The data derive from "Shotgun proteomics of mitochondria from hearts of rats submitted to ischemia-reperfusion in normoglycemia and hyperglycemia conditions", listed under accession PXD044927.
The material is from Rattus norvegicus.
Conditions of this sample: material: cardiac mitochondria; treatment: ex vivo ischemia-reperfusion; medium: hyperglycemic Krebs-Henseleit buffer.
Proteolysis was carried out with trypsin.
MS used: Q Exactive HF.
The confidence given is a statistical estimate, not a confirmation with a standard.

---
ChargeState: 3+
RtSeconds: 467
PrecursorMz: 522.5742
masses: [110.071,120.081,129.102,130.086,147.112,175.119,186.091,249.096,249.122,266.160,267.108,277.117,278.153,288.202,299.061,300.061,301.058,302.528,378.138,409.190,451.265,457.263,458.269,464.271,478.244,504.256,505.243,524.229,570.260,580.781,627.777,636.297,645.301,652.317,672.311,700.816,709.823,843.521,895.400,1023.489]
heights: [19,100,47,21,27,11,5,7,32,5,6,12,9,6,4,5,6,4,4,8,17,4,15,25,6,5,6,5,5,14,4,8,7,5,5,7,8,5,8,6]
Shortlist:
1. FEEHKNEKDMMK (confidence 0.99)
PTMs: none
Elemental formula: C66H104N18O22S2
Monoisotopic mass: 1564.7014 Da
Share of listed intensity explained: 72%
Backbone bonds with an ion: 9 of 11
Protein: NADH dehydrogenase [ubiquinone] 1 beta subcomplex subunit 9 (Ndufb9, B5DER0)
Residues: 48-59
Protein's organism: Rattus norvegicus
Neutral mass: 1564.701 Da
Peak annotations: 120.08 [imm(F)], 129.10 [y1-H2O], 249.12 [a2], 147.11 [y1], 130.09 [y1-NH3], 110.07 [imm(H)], 580.78 [y9(2+)], 277.12 [b2], 278.15 [y2], 636.30 [y10-H2O(2+)], 409.19 [y3], 895.40 [y7], 709.82 [y11(2+)], 700.82 [y11-H2O(2+)], 249.10 [EH-H2O internal], 645.30 [y10(2+)], 1023.49 [y8], 267.11 [EH internal], 266.16 [HK internal], 570.26 [b9-H2O(2+)], 652.32 [y5]